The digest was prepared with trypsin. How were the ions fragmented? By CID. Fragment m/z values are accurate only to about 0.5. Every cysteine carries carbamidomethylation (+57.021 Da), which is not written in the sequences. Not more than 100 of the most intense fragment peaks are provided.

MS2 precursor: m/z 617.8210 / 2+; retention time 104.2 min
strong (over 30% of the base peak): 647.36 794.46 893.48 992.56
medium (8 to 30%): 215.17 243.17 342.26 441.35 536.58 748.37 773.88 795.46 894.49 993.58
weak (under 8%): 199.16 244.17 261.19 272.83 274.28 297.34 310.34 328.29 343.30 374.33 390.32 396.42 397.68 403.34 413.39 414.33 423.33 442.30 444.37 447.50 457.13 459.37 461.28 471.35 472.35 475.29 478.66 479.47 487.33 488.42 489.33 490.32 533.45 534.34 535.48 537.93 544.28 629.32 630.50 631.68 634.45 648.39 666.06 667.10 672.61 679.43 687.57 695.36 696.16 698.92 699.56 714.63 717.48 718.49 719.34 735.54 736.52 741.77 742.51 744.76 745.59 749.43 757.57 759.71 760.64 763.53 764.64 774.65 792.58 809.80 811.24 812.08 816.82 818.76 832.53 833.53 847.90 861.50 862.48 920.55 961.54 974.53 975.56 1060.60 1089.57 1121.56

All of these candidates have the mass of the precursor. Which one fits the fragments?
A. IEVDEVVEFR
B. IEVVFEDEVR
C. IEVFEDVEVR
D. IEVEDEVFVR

Candidate B: IEVVFEDEVR.

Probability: 0.99
Ions assigned: 215.17 = a2, 243.17 = b2, 274.28 = y2, 342.26 = b3, 403.34 = y3, 413.39 = a4, 441.35 = b4, 442.30 = b4 M+1, 647.36 = y5, 648.39 = y5 M+1, 717.48 = b6, 794.46 = y6, 795.46 = y6 M+1, 893.48 = y7, 894.49 = y7 M+1, 961.54 = b8, 974.53 = y8-H2O, 992.56 = y8, 993.58 = y8 M+1, 1060.60 = b9, 1121.56 = y9